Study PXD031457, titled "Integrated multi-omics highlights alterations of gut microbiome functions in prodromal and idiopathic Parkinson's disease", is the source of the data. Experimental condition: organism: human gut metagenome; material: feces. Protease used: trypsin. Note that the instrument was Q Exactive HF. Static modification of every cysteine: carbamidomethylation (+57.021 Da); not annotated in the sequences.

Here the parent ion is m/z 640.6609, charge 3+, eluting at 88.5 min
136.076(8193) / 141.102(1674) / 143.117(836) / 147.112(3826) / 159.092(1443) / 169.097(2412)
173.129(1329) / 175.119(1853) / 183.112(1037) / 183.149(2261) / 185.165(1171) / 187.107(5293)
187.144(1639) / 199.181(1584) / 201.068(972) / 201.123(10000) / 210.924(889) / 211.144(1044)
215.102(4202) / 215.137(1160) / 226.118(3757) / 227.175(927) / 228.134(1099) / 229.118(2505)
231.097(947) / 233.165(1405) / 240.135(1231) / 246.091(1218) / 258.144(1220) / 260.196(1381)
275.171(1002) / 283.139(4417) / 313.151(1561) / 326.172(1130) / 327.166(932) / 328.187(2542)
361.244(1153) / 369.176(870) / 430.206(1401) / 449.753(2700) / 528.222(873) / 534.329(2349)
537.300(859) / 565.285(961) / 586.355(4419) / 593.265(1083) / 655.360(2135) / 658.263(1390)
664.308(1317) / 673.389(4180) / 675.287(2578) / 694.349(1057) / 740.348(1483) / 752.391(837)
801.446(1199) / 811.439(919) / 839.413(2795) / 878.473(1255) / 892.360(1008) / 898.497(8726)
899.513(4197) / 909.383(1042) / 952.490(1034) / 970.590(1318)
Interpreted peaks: 147.112 y1 | 260.196 y2 | 361.244 y3 | 586.355 y5 | 673.389 y6 | 801.446 y7 | 898.497 y8 | 449.753 y8^2 | 246.091 b2 | 528.222 b5 | 675.287 b6 | 909.383 b8 | 752.391 y13-17^2 | 658.263 b6-17 | 892.360 b8-17 | 283.139 internal-PGQ | 313.151 internal-PQS | 327.166 internal-PQT | 430.206 internal-PGQF | 664.308 internal-PGQFYA | 136.076 immonium Y
Rank 1: MNPGQFYALPQSPQTLK
Match confidence: high, 99%
Molecular formula: C87H134N22O25S | Calculated monoisotopic mass: 1918.9611 Da | Precursor mass error: -0.1 ppm | Matched intensity: 40% | Bond coverage: 11 of 16 | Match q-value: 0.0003